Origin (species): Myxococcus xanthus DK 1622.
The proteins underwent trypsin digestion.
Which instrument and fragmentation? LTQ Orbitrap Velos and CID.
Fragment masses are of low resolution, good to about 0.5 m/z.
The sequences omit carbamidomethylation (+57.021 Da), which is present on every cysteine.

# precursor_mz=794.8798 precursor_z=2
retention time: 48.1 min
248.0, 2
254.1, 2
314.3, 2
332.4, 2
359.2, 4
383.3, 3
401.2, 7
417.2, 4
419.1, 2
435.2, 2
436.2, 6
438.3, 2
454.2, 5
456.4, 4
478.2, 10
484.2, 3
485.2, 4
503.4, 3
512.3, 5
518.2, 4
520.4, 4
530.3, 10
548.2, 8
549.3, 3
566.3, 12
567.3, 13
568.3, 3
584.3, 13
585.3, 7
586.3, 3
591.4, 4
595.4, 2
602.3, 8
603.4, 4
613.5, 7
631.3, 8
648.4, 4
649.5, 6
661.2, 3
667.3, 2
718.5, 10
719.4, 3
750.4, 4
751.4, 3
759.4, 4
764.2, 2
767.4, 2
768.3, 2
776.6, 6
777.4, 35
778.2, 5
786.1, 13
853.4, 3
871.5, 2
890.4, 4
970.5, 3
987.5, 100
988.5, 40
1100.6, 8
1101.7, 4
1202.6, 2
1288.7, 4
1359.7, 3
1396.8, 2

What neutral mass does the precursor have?
Using (m/z − 1.00728) × 2, the mass is 1587.745 Da.

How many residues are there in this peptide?
Residues: 16.

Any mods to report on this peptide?
Negative.

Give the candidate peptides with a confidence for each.
QTASTLPGDGSNLGDR
Chance of being right: 99%

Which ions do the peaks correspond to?
mz,ion
417.2,y8++
584.3,b6-H2O
602.3,b6
603.4,b6 isotope
661.2,y6
718.5,y7
719.4,y7 isotope
786.1,precursor-H2O++
853.4,b9-H2O
871.5,b9
890.4,y9
970.5,y10-NH3
987.5,y10
988.5,y10 isotope
1100.6,y11
1101.7,y11 isotope
1288.7,y13
1359.7,y14
1396.8,b15-H2O

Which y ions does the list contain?
y6, y7, y8, y9, y10, y11, y13 and y14.